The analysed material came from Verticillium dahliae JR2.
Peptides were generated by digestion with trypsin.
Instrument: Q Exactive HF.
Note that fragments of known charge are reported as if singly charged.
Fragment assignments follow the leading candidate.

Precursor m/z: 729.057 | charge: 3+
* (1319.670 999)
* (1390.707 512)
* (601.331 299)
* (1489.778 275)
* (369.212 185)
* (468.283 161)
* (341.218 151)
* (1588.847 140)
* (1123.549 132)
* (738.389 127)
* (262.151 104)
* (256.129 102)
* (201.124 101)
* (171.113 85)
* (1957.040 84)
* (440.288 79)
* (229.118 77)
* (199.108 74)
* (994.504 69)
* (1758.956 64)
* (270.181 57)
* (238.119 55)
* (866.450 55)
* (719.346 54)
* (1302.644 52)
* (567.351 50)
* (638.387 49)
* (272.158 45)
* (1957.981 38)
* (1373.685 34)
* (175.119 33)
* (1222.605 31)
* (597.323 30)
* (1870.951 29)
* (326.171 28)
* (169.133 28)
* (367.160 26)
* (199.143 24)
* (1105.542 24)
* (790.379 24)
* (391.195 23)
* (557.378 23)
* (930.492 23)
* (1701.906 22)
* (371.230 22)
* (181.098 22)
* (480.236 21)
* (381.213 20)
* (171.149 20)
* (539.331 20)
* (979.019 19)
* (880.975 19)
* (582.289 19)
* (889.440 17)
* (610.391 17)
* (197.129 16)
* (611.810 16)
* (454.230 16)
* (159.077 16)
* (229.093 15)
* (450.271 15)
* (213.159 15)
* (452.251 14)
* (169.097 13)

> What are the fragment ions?
175.119 (y1) | 262.151 (y2) | 391.195 (y3) | 601.331 (y5) | 738.389 (y6) | 866.450 (y7) | 994.504 (y8) | 1123.549 (y9) | 1222.605 (y10) | 611.810 (y10++) | 1319.670 (y11) | 1390.707 (y12) | 1489.778 (y13) | 1588.847 (y14) | 1758.956 (y16) | 930.492 (y17++) | 1957.040 (y18) | 979.019 (y18++) | 229.118 (b2) | 326.171 (b3) | 597.323 (b6) | 1105.542 (y9-H2O) | 1302.644 (y11-NH3) | 1373.685 (y12-NH3) | 201.124 (a2) | 159.077 (TG internal) | 169.097 (AP internal) | 169.133 (PV-CO internal) | 171.113 (GL internal) | 171.149 (VV-CO internal) | 181.098 (PT-H2O internal) | 197.129 (PV internal) | 199.108 (PT internal) | 199.143 (VV internal) | 213.159 (LV internal) | 238.119 (PTG-H2O internal) | 256.129 (PTG internal) | 270.181 (GLV internal) | 272.158 (TGL internal) | 369.212 (PTGL internal) | 371.230 (TGLV internal) | 454.230 (PVEQ internal) | 468.283 (PTGLV internal) | 567.351 (PTGLVV internal) | 582.289 (PVEQQ internal) | 719.346 (PVEQQH internal)

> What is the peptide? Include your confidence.
  VEPTGLVVAPVEQQHPLESR	near certain, 99%

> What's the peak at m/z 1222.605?
For m/z 1222.605, the assignment is y10: the last 10 residues (VEQQHPLESR), charge 1+.

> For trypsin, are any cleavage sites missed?
Zero missed sites.

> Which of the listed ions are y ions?
y1, y2, y3, y5, y6, y7, y8, y9, y10, y11, y12, y13, y14, y16, y17 and y18.

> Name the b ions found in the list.
b2, b3 and b6.